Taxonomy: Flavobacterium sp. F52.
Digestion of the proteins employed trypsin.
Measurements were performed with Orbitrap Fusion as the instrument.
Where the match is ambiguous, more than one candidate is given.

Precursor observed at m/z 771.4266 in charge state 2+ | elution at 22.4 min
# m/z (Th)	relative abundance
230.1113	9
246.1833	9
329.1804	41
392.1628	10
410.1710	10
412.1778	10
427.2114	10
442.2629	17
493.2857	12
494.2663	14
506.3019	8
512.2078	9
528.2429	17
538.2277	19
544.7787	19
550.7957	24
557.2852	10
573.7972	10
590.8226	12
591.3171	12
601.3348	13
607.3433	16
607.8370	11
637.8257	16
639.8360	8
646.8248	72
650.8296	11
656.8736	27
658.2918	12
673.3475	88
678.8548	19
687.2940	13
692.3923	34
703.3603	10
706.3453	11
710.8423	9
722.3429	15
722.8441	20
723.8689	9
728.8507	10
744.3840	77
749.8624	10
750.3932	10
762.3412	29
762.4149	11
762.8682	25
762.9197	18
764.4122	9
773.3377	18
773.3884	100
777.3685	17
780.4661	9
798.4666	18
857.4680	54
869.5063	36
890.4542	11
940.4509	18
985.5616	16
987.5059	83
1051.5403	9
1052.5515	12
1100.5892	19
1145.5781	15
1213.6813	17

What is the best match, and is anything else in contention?
SAAVIDKIAPNESVK (firm, 99%)

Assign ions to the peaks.
230.1113 (b3); 246.1833 (y2); 329.1804 (b4); 412.1778 (int. APNE); 442.2629 (b5); 493.2857 (y9++); 550.7957 (y10++); 557.2852 (b6); 607.3433 (y11++); 639.8360 (b13-H2O++); 656.8736 (y12++); 673.3475 (y6); 692.3923 (y13++); 744.3840 (y7); 762.4149 (precursor-H2O++); 762.9197 (precursor-NH3++); 798.4666 (b8); 857.4680 (y8); 869.5063 (b9); 985.5616 (y9); 1100.5892 (y10); 1213.6813 (y11)
Probably mixed in: SYFGTPIEESREK [z=2] - 777.3685 (y6); 890.4542 (y7); 987.5059 (y8); 1145.5781 (y10)